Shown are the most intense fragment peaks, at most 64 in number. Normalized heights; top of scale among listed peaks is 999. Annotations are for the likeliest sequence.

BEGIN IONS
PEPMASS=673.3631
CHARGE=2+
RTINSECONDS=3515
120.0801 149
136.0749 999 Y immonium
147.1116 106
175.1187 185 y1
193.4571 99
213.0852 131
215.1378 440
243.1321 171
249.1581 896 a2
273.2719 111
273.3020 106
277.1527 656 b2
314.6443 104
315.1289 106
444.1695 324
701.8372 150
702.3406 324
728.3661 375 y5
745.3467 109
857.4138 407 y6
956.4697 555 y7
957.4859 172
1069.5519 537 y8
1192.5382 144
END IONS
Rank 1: YLIVENLYYR (firm, 99%)
Precursor error: +2.9 ppm
Backbone bonds with an ion: 5 of 9
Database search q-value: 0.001
From protein: Cargo-transport protein YPP1 (YPP1, P46951)
Precursor neutral mass: 1344.712 Da
Order taken from the database: Y1-L2, N6-Y9

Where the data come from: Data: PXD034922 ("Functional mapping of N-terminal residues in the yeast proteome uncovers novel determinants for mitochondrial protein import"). Sample: Saccharomyces cerevisiae. The study tests whether N-terminal acetyltransferases NatA, NatB and NatC bind translating ribosomes that make specific sets of proteins, especially mitochondrial precursors for NatC. Protein A-tagged catalytic subunits (Ard1p, Nat3p, Mak3p) were immunoprecipitated by selective translating ribosome affinity purification, with an untagged strain as control. Co-purified proteins were identified by label-free LC-MS/MS in two independent experiments. The sample: strain: BY4741; material: cells; genotype: MAK3-protein A tagged; treatment: bait Mak3p (NatC); extract: IgG affinity purification of translating ribosomes (sel-TRAP). Cleavage enzyme: trypsin. Recorded with HCD fragmentation (instrument: Q Exactive).